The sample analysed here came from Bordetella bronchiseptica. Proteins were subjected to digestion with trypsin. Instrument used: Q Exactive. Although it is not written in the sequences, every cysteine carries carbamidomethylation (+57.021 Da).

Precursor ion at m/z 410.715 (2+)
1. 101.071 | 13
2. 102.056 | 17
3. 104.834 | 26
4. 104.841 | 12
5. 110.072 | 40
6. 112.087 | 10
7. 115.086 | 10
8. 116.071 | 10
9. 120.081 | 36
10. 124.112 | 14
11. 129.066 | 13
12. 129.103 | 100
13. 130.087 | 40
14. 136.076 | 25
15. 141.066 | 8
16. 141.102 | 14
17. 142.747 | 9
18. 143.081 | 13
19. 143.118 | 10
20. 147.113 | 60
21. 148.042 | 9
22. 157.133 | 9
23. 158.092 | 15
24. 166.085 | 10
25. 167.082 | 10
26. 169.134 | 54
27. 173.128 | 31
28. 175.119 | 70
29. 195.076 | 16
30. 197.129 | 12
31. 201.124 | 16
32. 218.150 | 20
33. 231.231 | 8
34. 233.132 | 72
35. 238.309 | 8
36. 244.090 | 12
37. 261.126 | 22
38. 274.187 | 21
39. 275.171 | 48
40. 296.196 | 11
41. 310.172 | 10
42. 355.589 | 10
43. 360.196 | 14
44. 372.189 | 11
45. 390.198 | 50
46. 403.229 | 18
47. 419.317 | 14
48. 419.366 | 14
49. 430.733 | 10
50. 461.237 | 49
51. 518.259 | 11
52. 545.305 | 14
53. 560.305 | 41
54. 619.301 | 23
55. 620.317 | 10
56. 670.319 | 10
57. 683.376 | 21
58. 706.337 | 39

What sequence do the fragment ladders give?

The precursor's neutral mass is 819.415 Da, given m/z 410.715 and charge 2+.

y series (read from the C-terminus; start 19.018, water plus a proton):
y1 147.113: +128.095 = K
y2 218.150: +71.037 = A
y3 275.171: +57.021 = G
y4 390.198: +115.027 = a mass that would fit D
y5 461.237: +71.039 = A
y6 560.305: +99.068 = V
Difference between MH+ and the last y ion: 260.12 = a gap (could be L/I + M(+15.99), or P + Y, in either order)

b ladder, starting at 1.007 for a proton, read from the N-terminus:
b2 261.126: +260.119 = a gap (could be L/I + M(+15.99), or P + Y, in either order)
b3 360.196: +99.070 = V

Combined: {260.119}VA{115.027}GAK. These steps give only the mass of each gap.

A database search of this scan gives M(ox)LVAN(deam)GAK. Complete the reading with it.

260.119: M(ox)L, 260.119 by calculation
115.027: N(deam), 115.027 by calculation
Its calculated mass is 819.416 Da, and the precursor gives 819.415.

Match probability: 0.99
Peak annotations: 129.103 y1-H2O; 233.132 a2; 147.113 y1; 390.198 y4; 461.237 y5; 275.171 y3; 560.305 y6; 130.087 y1-NH3; 261.126 b2; 218.150 y2; 201.124 y2-NH3; 360.196 b3; 197.129 b2-CH4SO; 296.196 b3-CH4SO; 372.189 y4-H2O